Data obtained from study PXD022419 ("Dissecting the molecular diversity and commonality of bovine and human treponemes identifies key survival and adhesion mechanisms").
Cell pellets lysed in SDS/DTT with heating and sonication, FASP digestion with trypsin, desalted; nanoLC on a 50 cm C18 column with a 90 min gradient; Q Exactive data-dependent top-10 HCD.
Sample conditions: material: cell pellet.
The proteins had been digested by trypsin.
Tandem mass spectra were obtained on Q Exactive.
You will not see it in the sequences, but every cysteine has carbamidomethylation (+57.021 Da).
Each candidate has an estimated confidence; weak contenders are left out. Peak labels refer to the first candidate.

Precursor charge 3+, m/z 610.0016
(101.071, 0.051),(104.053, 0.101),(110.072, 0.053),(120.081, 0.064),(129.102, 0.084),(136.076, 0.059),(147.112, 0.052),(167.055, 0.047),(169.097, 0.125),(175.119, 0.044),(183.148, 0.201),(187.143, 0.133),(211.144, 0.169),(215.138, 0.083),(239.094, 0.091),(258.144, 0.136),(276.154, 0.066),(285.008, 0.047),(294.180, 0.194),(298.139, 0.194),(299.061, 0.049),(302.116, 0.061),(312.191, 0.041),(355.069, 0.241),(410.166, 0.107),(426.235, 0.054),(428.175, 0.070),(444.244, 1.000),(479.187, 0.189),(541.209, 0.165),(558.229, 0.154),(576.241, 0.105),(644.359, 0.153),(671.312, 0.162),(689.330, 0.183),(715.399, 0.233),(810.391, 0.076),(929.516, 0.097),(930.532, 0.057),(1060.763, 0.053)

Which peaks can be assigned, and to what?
[(101.071, "a1"), (104.053, "imm. M"), (129.102, "y1-H2O"), (147.112, "y1"), (169.097, "PA internal"), (183.148, "IP-CO internal"), (187.143, "LT-CO internal"), (211.144, "IP internal"), (215.138, "LT internal"), (258.144, "y2-H2O"), (276.154, "y2"), (294.180, "PLT-H2O internal"), (298.139, "PAE internal"), (312.191, "PLT internal"), (426.235, "y4-H2O"), (428.175, "b4-NH3"), (444.244, "y4"), (558.229, "b5-H2O"), (576.241, "b5"), (644.359, "y6"), (671.312, "b6-H2O"), (689.330, "b6"), (715.399, "y7")]

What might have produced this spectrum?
{"QQSTMIPLTLASLPAEK": "99%"}

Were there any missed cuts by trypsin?
There are none.

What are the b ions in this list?
b5 and b6.

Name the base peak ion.
m/z 444.244 is identified as y4, representing the last 4 residues (PAEK), charge 1+.